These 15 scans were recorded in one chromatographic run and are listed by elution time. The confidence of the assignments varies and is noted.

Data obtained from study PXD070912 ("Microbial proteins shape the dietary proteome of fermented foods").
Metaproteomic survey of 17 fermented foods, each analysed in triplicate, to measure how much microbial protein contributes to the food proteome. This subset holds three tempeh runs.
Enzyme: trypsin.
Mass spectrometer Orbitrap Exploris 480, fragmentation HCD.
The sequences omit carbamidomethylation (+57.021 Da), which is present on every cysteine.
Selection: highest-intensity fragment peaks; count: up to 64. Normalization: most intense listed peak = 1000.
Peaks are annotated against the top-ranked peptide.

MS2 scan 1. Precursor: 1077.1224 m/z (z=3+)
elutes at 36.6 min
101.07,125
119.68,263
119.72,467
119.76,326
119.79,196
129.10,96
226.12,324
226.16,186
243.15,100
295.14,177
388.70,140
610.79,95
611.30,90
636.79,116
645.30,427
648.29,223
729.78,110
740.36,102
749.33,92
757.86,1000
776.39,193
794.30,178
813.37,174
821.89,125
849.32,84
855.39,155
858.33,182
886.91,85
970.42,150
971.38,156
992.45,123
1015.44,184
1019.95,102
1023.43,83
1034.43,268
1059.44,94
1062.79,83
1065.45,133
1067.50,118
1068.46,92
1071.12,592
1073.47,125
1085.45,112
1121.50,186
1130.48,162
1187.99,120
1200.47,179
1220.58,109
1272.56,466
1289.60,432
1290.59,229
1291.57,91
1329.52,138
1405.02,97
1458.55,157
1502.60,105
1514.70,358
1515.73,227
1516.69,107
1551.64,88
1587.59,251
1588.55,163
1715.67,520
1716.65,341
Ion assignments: no assignments
Leading candidate: no confident match
Observed mass: 3228.345 Da

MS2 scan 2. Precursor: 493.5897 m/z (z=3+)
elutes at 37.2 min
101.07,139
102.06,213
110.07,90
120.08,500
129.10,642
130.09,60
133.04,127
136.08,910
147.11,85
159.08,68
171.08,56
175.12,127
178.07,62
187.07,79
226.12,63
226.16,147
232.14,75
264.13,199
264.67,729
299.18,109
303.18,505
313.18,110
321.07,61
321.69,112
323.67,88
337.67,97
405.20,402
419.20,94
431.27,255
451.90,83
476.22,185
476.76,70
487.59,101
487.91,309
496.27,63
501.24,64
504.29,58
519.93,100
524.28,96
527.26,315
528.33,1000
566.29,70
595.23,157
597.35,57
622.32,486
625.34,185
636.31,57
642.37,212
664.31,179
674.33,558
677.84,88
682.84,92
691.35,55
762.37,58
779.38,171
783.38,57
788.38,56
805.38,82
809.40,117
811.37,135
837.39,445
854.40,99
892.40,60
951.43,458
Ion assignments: 175.12 (y1+ +R), 232.14 (y2+ +G), 303.18 (y3+ +A), 431.27 (y4+ +K), 528.33 (y5+ +P), 264.67 (y5++), 642.37 (y6+ +N), 321.69 (y6++), 476.76 (y8++ +FY), 691.35 (y12++), 527.26 (b5+), 264.13 (b5++), 674.33 (b6+ +F), 337.67 (b6++), 837.39 (b7+ +Y), 419.20 (b7++), 951.43 (b8+ +N), 476.22 (b8++), 625.34 (y6-NH3+), 313.18 (y6-NH3++), 682.84 (y12-NH3++), 809.40 (a7+), 487.59 (prec-H2O+++), 487.91 (prec-NH3+++), 159.08 (int AD-CO), 187.07 (int AD), 226.16 (int PK), 120.08 (imm. F), 136.08 (imm. Y)
Leading candidate: PSRADFYNPKAGR (90%)
Error: +3.1 ppm
Observed mass: 1477.747 Da
Further peaks fit a co-eluting peptide: QRESYFVDAQPQQKEEGSKGR [z=5] - 501.24 (b4+), 504.29 (y5+), 664.31 (b5+), 811.37 (b6+)

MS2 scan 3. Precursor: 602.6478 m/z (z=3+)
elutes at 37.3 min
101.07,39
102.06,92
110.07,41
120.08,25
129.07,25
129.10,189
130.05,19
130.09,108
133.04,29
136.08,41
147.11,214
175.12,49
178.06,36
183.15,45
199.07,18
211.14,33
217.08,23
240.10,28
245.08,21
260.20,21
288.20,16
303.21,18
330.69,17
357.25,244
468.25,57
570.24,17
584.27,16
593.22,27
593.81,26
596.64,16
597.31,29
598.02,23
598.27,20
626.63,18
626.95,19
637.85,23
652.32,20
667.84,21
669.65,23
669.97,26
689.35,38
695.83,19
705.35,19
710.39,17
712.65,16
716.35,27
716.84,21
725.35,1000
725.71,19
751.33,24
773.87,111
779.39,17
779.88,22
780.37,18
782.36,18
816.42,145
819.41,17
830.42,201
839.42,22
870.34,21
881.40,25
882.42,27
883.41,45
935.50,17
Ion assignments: 147.11 (y1+ +K), 260.20 (y2+ +I), 357.25 (y3+ +P), 710.39 (y12++), 130.05 (b1+ +(+42.01)-S), 667.84 (b11++), 725.35 (b12++ +D), 773.87 (b13++ +P), 830.42 (b14++ +I), 129.10 (y1-H2O+), 130.09 (y1-NH3+), 637.85 (y11-NH3++), 240.10 (b2-H2O+), 716.35 (b12-H2O++), 716.84 (b12-NH3++), 102.06 (a1+), 183.15 (int PI-CO), 211.14 (int PI), 101.07 (imm. Q)
Leading candidate: (+42.01)-SQEQPRRPQGQDPIK (90%)
Error: +2.0 ppm
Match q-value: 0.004
Observed mass: 1804.922 Da

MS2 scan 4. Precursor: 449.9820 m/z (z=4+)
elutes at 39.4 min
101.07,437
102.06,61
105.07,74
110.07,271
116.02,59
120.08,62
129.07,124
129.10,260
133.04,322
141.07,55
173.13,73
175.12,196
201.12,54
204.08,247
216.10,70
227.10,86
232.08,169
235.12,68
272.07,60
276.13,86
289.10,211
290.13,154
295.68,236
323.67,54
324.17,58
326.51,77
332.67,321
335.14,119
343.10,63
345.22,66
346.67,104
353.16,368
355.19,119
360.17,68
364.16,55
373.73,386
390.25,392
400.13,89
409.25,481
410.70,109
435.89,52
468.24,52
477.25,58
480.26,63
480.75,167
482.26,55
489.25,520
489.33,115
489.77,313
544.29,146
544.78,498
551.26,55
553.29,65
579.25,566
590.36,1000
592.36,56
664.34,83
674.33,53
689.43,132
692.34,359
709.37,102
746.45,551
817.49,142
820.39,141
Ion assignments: no assignments
Leading candidate: unassigned
Observed mass: 1795.899 Da

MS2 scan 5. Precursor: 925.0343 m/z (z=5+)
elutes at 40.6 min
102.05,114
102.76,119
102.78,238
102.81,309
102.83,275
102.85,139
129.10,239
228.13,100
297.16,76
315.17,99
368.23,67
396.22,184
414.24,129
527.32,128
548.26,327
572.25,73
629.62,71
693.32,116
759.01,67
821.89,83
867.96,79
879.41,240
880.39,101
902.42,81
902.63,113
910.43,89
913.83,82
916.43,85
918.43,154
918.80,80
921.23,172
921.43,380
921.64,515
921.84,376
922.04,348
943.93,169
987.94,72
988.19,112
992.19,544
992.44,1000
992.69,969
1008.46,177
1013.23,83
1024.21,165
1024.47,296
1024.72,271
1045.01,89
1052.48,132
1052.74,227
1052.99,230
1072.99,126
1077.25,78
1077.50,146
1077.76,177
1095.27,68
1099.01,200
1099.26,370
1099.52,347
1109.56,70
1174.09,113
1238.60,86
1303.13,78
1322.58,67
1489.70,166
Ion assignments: no assignments
Leading candidate: unidentified
Observed mass: 4620.135 Da

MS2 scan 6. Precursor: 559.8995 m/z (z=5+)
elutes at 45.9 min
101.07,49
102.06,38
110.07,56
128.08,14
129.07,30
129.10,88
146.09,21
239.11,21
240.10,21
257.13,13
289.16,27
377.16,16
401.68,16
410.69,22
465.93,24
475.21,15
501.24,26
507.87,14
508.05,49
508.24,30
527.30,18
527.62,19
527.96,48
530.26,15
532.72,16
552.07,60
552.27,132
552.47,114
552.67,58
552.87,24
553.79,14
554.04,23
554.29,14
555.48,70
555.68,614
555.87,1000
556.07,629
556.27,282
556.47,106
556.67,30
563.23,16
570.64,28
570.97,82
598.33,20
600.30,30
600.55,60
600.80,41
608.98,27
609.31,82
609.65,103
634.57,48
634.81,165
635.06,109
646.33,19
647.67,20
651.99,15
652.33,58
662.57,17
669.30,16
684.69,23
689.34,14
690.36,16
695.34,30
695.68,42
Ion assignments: no assignments
Leading candidate: no reliable match
Observed mass: 2794.461 Da

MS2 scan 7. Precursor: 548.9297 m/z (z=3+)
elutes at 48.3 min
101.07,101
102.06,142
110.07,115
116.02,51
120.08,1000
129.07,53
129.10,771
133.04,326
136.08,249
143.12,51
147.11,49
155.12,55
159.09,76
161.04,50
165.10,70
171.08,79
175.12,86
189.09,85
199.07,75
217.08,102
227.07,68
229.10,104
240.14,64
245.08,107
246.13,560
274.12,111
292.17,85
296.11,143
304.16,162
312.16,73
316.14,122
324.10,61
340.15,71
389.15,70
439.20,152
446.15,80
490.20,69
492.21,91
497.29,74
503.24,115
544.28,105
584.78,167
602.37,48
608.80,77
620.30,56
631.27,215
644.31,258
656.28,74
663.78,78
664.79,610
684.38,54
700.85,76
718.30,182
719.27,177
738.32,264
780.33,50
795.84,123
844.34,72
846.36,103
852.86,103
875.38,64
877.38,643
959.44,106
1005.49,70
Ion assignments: no assignments
Leading candidate: unknown
Observed mass: 1643.767 Da
Several fragments fit a peptide of similar m/z: CLDTNDFCYKPCKSRDD [z=4] - 274.12 (b2+), 389.15 (b3+), 490.20 (b4+), 492.21 (y4+), 620.30 (y5+), 719.27 (b6+), 780.33 (y6+), 877.38 (y7+)

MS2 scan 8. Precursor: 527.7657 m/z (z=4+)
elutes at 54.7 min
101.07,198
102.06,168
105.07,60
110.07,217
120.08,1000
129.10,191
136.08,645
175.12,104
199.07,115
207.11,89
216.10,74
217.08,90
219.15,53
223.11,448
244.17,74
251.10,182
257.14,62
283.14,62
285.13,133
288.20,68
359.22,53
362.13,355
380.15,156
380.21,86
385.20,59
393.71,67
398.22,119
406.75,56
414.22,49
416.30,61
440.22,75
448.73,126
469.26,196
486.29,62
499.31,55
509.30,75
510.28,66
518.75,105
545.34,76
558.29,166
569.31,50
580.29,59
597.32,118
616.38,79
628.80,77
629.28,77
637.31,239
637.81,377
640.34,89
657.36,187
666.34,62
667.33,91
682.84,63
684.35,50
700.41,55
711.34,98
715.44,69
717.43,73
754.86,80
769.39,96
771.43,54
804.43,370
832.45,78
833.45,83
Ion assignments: no assignments
Leading candidate: unknown
Observed mass: 2107.034 Da

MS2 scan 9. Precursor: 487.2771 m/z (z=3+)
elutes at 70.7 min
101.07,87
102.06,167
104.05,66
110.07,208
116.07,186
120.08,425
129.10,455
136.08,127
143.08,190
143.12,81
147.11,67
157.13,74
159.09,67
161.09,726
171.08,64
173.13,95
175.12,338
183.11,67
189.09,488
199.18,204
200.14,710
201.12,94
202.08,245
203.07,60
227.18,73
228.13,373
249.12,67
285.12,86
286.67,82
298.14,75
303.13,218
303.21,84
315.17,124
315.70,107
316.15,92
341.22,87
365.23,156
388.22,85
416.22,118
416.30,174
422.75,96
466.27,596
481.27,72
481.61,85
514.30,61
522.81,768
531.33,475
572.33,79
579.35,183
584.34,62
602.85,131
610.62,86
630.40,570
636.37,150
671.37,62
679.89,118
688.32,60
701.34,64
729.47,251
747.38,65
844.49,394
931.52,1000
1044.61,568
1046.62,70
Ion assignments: no assignments
Leading candidate: unidentified
Observed mass: 1458.809 Da

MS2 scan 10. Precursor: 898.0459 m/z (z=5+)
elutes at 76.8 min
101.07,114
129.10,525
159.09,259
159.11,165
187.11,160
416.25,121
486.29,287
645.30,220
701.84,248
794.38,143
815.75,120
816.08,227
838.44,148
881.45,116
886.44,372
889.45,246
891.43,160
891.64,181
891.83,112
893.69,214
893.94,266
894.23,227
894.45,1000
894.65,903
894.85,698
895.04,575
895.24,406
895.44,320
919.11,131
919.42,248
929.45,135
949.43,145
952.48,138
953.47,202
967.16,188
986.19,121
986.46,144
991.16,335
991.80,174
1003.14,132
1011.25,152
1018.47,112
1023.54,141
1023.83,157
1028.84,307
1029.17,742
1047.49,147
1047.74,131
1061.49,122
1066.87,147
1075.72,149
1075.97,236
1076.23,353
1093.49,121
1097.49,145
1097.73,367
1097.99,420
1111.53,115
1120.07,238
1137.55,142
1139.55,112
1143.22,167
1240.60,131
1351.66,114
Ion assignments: no assignments
Leading candidate: unknown
Observed mass: 4485.193 Da

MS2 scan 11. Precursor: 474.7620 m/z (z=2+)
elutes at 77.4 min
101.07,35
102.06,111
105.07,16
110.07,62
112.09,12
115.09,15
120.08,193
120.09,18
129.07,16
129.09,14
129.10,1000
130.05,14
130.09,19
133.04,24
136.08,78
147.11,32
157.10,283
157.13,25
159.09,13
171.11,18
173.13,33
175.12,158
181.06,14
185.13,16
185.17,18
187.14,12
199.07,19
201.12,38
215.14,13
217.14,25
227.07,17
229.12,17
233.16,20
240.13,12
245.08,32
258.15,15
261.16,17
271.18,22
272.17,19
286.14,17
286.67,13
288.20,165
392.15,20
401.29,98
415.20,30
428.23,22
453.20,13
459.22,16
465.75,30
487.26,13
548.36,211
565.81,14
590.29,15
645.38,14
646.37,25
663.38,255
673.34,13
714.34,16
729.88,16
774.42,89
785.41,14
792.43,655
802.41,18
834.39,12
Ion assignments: 175.12 (y1+ +R), 288.20 (y2+ +L), 401.29 (y3+ +I), 548.36 (y4+ +F), 663.38 (y5+ +D), 792.43 (y6+ +E), 157.10 (b2+ +GV), 286.14 (b3+ +E), 271.18 (y2-NH3+), 774.42 (y6-H2O+), 129.10 (a2+), 258.15 (a3+), 465.75 (prec-H2O++), 201.12 (int VE-CO), 227.07 (int ED-H2O), 229.12 (int VE), 233.16 (int FI-CO), 245.08 (int ED), 261.16 (int FI), 392.15 (int EDF), 102.06 (imm. E), 112.09 (imm. R-NH3), 120.08 (imm. F)
Leading candidate: GVEDFILR (90%)
Error: +1.9 ppm
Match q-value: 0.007
Observed mass: 947.509 Da

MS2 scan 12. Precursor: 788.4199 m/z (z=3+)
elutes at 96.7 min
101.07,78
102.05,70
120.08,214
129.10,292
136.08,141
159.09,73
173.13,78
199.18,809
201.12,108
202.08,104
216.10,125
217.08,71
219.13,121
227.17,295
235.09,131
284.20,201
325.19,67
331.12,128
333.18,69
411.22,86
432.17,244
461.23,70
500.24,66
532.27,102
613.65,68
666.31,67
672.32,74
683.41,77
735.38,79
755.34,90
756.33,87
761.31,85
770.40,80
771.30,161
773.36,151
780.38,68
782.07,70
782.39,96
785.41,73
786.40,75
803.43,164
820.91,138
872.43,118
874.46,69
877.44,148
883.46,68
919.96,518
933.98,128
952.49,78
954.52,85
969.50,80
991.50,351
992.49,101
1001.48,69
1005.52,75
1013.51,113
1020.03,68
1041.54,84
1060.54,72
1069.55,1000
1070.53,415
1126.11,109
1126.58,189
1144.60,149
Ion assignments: no assignments
Leading candidate: no reliable match
Observed mass: 2362.238 Da

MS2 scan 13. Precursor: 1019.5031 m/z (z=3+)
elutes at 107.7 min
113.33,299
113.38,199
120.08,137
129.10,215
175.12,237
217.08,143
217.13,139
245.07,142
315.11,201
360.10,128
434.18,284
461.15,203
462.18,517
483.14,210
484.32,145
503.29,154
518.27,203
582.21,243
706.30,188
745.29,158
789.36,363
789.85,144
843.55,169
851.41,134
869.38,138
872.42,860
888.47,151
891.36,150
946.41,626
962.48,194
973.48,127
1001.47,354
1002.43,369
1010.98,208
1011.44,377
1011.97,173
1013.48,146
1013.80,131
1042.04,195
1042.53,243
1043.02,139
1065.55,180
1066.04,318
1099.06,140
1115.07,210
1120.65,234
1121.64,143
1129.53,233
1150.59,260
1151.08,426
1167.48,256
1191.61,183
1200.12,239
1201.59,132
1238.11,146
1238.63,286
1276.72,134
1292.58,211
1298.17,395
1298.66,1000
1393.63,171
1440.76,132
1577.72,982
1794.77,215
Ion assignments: no assignments
Leading candidate: not identified
Observed mass: 3055.487 Da

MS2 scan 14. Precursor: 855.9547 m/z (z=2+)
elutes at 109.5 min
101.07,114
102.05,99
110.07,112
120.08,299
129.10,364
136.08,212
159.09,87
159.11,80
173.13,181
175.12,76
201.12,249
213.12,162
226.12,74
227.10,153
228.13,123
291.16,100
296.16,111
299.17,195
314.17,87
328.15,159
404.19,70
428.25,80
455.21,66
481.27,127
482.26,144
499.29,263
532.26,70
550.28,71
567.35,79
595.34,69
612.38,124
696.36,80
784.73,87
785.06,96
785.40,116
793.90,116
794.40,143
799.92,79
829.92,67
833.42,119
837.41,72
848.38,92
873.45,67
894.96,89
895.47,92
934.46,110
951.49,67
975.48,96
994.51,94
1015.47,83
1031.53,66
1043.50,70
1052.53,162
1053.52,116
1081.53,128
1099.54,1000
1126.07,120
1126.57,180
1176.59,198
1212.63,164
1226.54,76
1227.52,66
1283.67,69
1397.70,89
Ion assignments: 1099.54 (y9+), 550.28 (y9++), 1212.63 (y10+ +L), 1283.67 (y11+ +A), 1397.70 (y12+ +N), 428.25 (b4+), 499.29 (b5+ +A), 612.38 (b6+ +L), 129.10 (y1-H2O+), 1081.53 (y9-H2O+), 481.27 (b5-H2O+), 482.26 (b5-NH3+), 595.34 (b6-NH3+), 1176.59 (b11-NH3+), 299.17 (int NAL), 101.07 (imm. Q), 102.05 (imm. E)
Leading candidate: LLSNALQQPNNEELK (80%); else something unlisted (20%)
Observed mass: 1709.895 Da

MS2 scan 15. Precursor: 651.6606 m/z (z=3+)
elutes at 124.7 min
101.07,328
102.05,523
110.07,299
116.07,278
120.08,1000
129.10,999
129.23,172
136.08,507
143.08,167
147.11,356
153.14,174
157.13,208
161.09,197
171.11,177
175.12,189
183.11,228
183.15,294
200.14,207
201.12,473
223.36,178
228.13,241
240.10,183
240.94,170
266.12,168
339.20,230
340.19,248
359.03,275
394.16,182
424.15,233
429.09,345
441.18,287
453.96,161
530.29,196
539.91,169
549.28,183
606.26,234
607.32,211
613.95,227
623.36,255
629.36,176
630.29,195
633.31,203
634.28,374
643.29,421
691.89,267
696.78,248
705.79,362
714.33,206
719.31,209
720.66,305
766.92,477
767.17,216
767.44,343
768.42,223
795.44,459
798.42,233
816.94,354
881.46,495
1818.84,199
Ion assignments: no assignments
Leading candidate: none found
Observed mass: 1951.960 Da